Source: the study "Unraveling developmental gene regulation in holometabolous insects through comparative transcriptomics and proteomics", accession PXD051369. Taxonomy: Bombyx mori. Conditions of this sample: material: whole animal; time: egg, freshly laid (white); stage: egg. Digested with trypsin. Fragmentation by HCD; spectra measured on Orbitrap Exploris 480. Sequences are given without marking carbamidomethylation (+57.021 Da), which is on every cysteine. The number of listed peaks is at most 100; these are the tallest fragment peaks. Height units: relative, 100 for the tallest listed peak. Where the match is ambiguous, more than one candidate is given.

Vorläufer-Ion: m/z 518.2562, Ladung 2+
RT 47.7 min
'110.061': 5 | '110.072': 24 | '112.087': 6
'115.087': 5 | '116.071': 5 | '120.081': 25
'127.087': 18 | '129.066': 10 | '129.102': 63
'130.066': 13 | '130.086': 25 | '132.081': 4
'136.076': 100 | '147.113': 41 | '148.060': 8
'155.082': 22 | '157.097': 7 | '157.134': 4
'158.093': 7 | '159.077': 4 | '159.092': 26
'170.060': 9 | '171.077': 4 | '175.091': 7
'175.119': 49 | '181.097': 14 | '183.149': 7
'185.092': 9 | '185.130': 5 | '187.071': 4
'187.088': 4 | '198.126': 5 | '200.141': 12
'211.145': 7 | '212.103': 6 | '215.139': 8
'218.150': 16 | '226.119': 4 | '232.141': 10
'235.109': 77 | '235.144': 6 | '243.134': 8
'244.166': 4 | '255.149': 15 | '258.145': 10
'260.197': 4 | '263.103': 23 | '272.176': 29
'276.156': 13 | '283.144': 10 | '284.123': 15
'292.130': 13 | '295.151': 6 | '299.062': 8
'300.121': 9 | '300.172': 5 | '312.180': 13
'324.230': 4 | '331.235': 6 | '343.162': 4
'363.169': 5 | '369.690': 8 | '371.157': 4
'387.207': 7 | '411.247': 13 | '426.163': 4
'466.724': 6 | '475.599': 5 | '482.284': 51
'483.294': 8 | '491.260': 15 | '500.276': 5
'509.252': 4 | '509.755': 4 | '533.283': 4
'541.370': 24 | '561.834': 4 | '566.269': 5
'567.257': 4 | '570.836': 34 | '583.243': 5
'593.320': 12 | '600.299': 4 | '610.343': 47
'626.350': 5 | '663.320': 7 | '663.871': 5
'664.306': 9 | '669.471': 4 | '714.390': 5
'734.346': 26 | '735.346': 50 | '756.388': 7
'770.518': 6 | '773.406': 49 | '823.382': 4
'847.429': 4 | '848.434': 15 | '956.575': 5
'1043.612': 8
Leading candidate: DFYQAVHR
Certainty: firm
Not ruled out: none
PTMs: none
Chemical formula: C47H66N14O13
Calculated mass: 1034.4934 Da
Bond coverage: 6 of 7
Neutral mass: 1034.498 Da
Order not shown by the fragments: D1-F2
Peak assignments:
110.07 Imm-H
112.09 Imm-R-NH3
120.08 Imm-F
136.08 Imm-Y
158.09 y1-NH3
175.12 y1
235.11 a2
263.10 b2
295.15 y2-NH3
312.18 y2
363.17 internal YQA
387.21 y6²⁺
411.25 y3
426.16 b3
482.28 y4
509.25 precursor-H2O²⁺
509.76 precursor-H2O²⁺ isotope
593.32 y5-NH3
610.34 y5
773.41 y6